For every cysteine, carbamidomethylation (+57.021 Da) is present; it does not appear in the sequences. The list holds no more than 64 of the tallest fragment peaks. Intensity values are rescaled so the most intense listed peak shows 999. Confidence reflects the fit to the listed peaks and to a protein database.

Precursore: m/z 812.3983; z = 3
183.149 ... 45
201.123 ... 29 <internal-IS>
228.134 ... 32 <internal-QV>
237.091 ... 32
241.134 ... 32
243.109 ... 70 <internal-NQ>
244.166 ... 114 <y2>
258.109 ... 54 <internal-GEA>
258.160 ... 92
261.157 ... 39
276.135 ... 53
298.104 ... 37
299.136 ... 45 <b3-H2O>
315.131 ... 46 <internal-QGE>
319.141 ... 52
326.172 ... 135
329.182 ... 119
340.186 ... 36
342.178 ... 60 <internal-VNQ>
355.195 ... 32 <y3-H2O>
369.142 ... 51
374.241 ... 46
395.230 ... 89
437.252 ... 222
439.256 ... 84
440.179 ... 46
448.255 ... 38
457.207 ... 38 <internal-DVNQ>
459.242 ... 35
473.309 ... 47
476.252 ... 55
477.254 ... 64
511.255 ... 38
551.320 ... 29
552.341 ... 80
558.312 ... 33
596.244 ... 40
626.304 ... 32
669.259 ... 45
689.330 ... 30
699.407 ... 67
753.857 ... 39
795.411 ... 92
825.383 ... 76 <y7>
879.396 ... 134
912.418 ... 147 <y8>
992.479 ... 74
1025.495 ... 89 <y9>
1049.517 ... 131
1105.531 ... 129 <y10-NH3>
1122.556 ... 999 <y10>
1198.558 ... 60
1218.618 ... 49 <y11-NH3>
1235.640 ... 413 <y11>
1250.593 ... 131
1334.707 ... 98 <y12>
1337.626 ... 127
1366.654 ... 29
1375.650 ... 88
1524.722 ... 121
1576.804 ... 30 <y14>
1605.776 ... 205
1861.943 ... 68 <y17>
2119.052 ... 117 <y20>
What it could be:
1. STQGEAADVNQVLPISHSNNEPK | 0.90
Modified residues: none; Monoisotopic mass: 2434.1724 Da; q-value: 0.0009; Protein match: Carboxypeptidase Y-deficient protein 8 (PEP8, P40335); Position in protein: 223-245; Taxon: Saccharomyces cerevisiae

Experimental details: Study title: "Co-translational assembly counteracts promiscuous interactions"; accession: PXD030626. The analysed material came from Saccharomyces cerevisiae. Digestion enzyme: trypsin. Measurements were performed with Orbitrap Fusion Lumos as the instrument. Fragment m/z values are singly charged equivalents where a charge could be assigned, and as recorded otherwise.